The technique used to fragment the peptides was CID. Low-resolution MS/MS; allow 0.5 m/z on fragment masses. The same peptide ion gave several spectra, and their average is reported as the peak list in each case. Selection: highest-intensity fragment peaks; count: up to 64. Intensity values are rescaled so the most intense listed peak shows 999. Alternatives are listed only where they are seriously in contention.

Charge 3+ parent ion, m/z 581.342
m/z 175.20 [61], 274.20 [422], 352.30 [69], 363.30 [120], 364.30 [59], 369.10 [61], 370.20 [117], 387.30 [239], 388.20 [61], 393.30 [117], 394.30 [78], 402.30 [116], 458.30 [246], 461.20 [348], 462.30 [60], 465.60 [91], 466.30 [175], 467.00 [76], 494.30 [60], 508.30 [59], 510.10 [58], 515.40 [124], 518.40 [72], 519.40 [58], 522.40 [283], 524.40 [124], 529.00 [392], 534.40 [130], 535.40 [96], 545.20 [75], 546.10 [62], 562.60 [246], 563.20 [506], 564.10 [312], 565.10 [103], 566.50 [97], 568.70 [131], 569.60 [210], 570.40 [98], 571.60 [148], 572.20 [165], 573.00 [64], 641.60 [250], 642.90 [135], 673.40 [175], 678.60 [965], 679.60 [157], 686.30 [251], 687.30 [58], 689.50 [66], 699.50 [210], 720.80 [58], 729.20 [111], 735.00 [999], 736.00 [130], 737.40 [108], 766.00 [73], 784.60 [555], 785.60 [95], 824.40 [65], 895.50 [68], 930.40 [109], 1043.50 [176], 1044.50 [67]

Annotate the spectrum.
175.20 y1
274.20 y2
370.20 y3-NH3
387.30 y3
388.20 y3 M+1
458.30 y4
461.20 b4
462.30 b4 M+1
465.60 b9++
522.40 b10++
529.00 y9++
641.60 y12++
642.90 b12++
678.60 b13++
686.30 b7
687.30 b7 M+1
699.50 y6
735.00 b14++
784.60 b15++
930.40 b9
1043.50 b10
1044.50 b10 M+1

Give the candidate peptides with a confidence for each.
Q(pyro)HLVPGAPFLLQALVR
ID confidence: confident

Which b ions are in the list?
b4, b7, b9, b10, b12, b13, b14 and b15.

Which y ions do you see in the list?
y1, y2, y3, y4, y6, y9 and y12.

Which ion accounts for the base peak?
That's b14++ at m/z 735.00, in other words the first 14 residues (QHLVPGAPFLLQAL), charge 2+.

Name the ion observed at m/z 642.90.
The annotation at m/z 642.90 is b12++, which stands for the first 12 residues (QHLVPGAPFLLQ), charge 2+.